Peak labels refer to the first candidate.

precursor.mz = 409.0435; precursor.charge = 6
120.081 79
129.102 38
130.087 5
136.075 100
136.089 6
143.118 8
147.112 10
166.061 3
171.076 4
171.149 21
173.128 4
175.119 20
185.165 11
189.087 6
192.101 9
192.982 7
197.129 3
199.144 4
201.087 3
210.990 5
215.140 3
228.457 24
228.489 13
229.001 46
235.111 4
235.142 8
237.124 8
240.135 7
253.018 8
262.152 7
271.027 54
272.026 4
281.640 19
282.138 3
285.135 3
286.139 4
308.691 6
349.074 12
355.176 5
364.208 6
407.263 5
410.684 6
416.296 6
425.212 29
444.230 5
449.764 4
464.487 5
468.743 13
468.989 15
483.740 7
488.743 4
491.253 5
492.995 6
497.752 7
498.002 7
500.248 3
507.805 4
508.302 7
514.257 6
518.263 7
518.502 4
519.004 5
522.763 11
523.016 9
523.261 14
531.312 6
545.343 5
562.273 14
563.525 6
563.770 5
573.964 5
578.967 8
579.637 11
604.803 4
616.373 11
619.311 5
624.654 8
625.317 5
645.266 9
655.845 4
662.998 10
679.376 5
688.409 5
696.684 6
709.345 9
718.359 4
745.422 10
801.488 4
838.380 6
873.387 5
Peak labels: 120.08 (imm. F), 136.08 (imm. Y), 171.15 (a2), 175.12 (y1), 199.14 (b2), 262.15 (y2), 281.64 (y4²⁺), 355.18 (y5²⁺), 410.68 (y6-H2O²⁺), 425.21 (y3), 483.74 (y7²⁺), 491.25 (b8-H2O²⁺), 500.25 (b8²⁺), 562.27 (y4), 578.97 (y13³⁺), 604.80 (y9²⁺), 624.65 (y14³⁺), 663.00 (y15³⁺), 696.68 (y16³⁺), 709.35 (y5), 838.38 (y6)
Sequence: VVYTDHQRLELEKEFHYSR 0.99
Mods: none; Calculated mass: 2448.2186 Da; Mass error: -0.5 ppm; Cleavages seen: 14 of 18; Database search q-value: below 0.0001; Neutral mass: 2448.217 Da; Order taken from the database: Q7-R8, L9-E10, L11-E12

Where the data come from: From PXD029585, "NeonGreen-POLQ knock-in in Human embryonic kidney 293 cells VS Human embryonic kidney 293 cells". The analysed material came from Homo sapiens. Recorded for this sample: strain: HEK-293T; material: nuclear extract; extract: mNeonGreen-Trap immunoprecipitation. The peptides come from proteins digested with trypsin. Spectra were acquired by HCD fragmentation; the instrument was Orbitrap Exploris 480.